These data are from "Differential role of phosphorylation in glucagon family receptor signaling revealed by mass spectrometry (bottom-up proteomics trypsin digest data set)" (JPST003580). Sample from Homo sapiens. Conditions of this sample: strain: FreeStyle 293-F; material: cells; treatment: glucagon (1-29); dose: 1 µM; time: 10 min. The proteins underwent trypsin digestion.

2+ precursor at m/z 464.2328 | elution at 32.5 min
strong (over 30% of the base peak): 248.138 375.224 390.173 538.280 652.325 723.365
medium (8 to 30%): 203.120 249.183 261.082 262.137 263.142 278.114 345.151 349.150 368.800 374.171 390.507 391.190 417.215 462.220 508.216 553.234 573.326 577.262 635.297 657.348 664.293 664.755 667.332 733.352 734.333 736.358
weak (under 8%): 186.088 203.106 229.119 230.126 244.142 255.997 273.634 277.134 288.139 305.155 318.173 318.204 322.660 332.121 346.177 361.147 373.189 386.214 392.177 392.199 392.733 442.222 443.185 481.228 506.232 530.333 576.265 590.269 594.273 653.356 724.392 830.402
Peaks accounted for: 262.137 (y2), 375.224 (y3), 538.280 (y4), 652.325 (y5), 723.365 (y6), 390.173 (b3), 553.234 (b4), 635.297 (y5-NH3), 248.138 (a2), 349.150 (ANY internal), 391.190 (NYI internal), 392.177 (YID internal)
Sequence: [Carbamidomethyl]-FANYIDK
Certainty: fairly high
Modifications: carbamidomethylation on the N-terminus | Chemical formula: C43H62N10O13 | Theoretical neutral mass: 926.4498 Da | Bond coverage: 5 of 6 | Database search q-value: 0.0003 | From protein: Vimentin (VIM, P08670) | Organism: Homo sapiens | Measured neutral mass: 926.451 Da | Order not shown by the fragments: D6-K7